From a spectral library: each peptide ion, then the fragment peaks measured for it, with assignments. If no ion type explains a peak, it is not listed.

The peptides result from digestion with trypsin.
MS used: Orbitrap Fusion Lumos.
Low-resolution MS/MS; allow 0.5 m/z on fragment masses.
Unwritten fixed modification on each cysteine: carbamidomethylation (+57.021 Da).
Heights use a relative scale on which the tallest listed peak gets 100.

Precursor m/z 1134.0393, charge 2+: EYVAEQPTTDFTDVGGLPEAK
(201.16,5)[y2-NH3] (265.16,7)[a2] (293.13,15)[b2] (329.20,6)[y3-H2O] (374.20,12)[b3-H2O] (392.16,11)[b3] (444.28,34)[y4] (463.21,8)[b4]
(557.28,4)[y5] (574.26,3)[b5-H2O] (592.28,7)[b5] (614.40,5)[y6] (671.43,25)[y7] (720.34,5)[b6] (770.52,14)[y8] (774.63,9)[y15++]
(829.57,8)[y16-H2O++] (885.45,8)[y9] (986.52,11)[y10] (991.45,6)[a9] (1248.67,11)[y12] (1349.66,10)[y13] (1450.78,9)[y14] (1529.78,8)[y15-H2O]
(1547.80,100)[y15] (1658.87,16)[y16-NH3] (1675.95,4)[y16] (1804.89,6)[y17] (1875.94,5)[y18]
Estimated confidence: 0.99

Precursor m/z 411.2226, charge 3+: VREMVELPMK
(188.16,6)[y3++] (244.68,21)[y4++] (261.14,5)[y2-NH3] (278.20,18)[y2] (357.18,10)[a3 or y3-H2O] (372.84,11)[b6++] (375.27,94)[y3] (376.16,5)[y3 isotope]
(385.25,34)[b3] (488.30,51)[y4] (516.31,100)[b4] (517.19,6)[b4 isotope] (566.92,5)[y9++] (598.34,6)[b5-NH3] (615.37,46)[b5] (617.34,34)[y5]
(716.45,27)[y6] (744.41,94)[b6] (857.53,7)[b7]
Estimated confidence: 0.99

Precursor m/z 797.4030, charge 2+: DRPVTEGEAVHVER
(255.16,9)[b2-NH3] (272.20,8)[b2] (596.44,9)[b11++] (662.05,8)[y12++] (698.37,12)[b6] (739.93,100)[y13++] (884.48,11)[b8] (896.50,16)[y8]
(955.52,7)[b9] (1025.60,14)[y9] (1036.61,10)[b10-H2O] (1054.57,43)[b10] (1322.73,54)[y12] (1419.76,15)[b13]
Estimated confidence: 0.99

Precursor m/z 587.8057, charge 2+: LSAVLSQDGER
(173.19,4)[a2] (175.18,3)[y1] (183.14,4)[b2-H2O] (201.22,5)[b2] (254.18,16)[b3-H2O] (272.12,8)[b3] (343.30,11)[a4] (361.21,9)[y3]
(371.25,11)[b4] (402.83,3)[y7++] (443.24,3)[y8-H2O++] (456.34,3)[a5] (476.29,5)[y4] (604.33,10)[y5] (691.36,71)[y6] (786.43,3)[y7-H2O]
(804.40,100)[y7] (903.48,30)[y8] (974.57,33)[y9] (1061.61,25)[y10]
Estimated confidence: 0.99

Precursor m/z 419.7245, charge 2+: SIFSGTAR
(173.17,34)[a2] (175.11,2)[y1] (201.13,7)[b2] (404.26,12)[y4] (491.31,32)[y5] (620.39,7)[y6-H2O] (638.36,100)[y6]
Estimated confidence: 0.99

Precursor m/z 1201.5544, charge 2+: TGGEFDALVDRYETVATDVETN
(345.14,32)[b4] (660.35,20)[b7-H2O or y6-H2O] (773.31,18)[b8-H2O] (777.82,26)[b14++] (791.56,24)[b8] (890.58,15)[b9] (949.46,15)[y9] (971.33,21)[b18++]
(1161.73,23)[b11] (1324.75,21)[b12] (1379.63,17)[y12-H2O] (1397.72,18)[y12] (1453.73,90)[b13] (1495.76,18)[y13-NH3] (1512.58,28)[y13] (1554.92,62)[b14]
(1653.83,100)[b15] (1724.85,94)[y15] (1797.86,18)[a17] (1941.07,78)[b18]
Estimated confidence: 0.99